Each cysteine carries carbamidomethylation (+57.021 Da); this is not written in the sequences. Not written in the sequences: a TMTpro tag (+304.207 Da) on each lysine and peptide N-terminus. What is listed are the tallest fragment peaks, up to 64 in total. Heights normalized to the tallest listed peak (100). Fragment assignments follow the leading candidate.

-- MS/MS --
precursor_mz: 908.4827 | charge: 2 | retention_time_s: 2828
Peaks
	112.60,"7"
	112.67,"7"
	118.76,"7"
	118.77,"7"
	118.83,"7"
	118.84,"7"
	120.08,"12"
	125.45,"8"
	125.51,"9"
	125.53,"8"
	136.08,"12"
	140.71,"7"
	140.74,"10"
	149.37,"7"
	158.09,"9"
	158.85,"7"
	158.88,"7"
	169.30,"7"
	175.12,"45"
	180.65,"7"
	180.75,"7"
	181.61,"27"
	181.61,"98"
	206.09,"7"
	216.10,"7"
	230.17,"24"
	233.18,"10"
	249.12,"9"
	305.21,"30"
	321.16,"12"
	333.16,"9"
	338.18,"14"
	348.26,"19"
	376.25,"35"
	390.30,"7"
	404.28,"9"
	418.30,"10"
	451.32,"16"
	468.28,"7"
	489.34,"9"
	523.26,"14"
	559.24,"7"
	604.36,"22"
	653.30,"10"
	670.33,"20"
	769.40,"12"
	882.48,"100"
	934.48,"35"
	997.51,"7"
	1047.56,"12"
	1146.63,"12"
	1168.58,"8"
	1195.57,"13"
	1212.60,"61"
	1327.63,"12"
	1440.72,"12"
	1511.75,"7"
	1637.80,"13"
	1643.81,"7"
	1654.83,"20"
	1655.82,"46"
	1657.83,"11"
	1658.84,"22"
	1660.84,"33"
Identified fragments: 175.12 = y1+; 338.18 = y2+; 523.26 = y4+; 670.33 = y5+; 769.40 = y6+; 882.48 = y7+; 997.51 = y8+; 1212.60 = y10+; 1327.63 = y11+; 1440.72 = y12+; 376.25 = b1+; 489.34 = b2+; 604.36 = b3+; 934.48 = b6+; 1047.56 = b7+; 1146.63 = b8+; 158.09 = y1-NH3+; 321.16 = y2-NH3+; 653.30 = y5-NH3+; 1195.57 = y10-NH3+; 348.26 = a1+; 216.10 = internal-NT; 333.16 = internal-FGQ; 120.08 = imm. F; 136.08 = imm. Y; 305.21 = whole tag
Matches:
1. ALDNTDLVFGQYR (0.99)
Modified residues: only the fixed ones
Chemical formula: C75[13C]7H127N19[15N]2O25
Theoretical neutral mass: 1814.9488 Da
Matched intensity: 51%
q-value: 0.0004
Protein: 2-oxoisovalerate dehydrogenase subunit alpha, mitochondrial (BCKDHA, P12694)
Species: Homo sapiens
Neutral mass: 1814.951 Da
Order not shown by the fragments: N4-T5, G10-Q11

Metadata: The sample material stems from Homo sapiens. Sample details: material: Merkel cell carcinoma cells. Proteolytic enzyme: trypsin. The peptide ions were fragmented by HCD; the mass spectrometer was Orbitrap Eclipse.